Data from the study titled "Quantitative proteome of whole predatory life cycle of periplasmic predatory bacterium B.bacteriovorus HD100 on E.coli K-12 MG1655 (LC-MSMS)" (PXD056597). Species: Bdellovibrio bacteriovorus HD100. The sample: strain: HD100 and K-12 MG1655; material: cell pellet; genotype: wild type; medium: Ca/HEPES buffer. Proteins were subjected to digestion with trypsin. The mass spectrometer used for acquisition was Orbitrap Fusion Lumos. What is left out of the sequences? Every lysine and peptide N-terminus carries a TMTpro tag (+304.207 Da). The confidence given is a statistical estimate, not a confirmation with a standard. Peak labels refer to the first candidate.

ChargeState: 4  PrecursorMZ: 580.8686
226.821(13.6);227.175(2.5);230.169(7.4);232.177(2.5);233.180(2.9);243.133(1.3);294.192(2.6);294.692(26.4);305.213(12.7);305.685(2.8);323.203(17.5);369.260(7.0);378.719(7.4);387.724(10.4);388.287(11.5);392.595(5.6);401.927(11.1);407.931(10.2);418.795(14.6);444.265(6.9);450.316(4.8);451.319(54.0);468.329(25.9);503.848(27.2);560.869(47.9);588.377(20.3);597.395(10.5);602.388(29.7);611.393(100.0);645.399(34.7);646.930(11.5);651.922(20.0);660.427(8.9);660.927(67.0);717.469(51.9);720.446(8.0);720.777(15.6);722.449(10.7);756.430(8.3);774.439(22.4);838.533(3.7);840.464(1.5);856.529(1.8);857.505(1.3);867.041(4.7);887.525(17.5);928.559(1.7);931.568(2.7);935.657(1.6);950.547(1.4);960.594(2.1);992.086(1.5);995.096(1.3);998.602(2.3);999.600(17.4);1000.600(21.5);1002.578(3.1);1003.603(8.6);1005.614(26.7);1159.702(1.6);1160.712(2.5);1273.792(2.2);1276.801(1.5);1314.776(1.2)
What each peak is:
b(6) 2+: 611.393
b(7) 2+: 660.927
y(1): 451.319
b(8) 2+: 717.469
b(5) 2+: 560.869
y(3): 645.399
b(6)-H2O 2+: 602.388
b(4) 2+: 503.848
y(2) 2+: 294.692
b(3) 2+: 468.329
y(4): 774.439
y(6): 1000.600
y(2): 588.377
b(7)-H2O 2+: 651.922
y(5): 887.525
y(3) 2+: 323.203
b(2) 2+: 418.795
whole tag: 305.213
y(4) 2+: 387.724
y(4)-H2O: 756.430
y(4)-H2O 2+: 378.719
b(1) 2+: 369.260
y(5) 2+: 444.265
b(11) 2+: 867.041
b(10) 2+: 838.533
internal-LL: 227.175
b(3): 935.657
internal-LE: 243.133
y(9): 1314.776
Peptide call: KVVANTVLLEGHK 0.99
PTMs: only the fixed ones | Monoisotopic mass: 2319.4460 Da | Precursor mass error: -0.3 ppm | Bond coverage: 12 of 12 | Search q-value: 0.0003 | Protein match: Endonuclease MutS2 (mutS, Q6MNH7) | Residues: 310-322 | Taxon: Bdellovibrio bacteriovorus | Precursor neutral mass: 2319.445 Da | Residues whose order the peaks leave open: none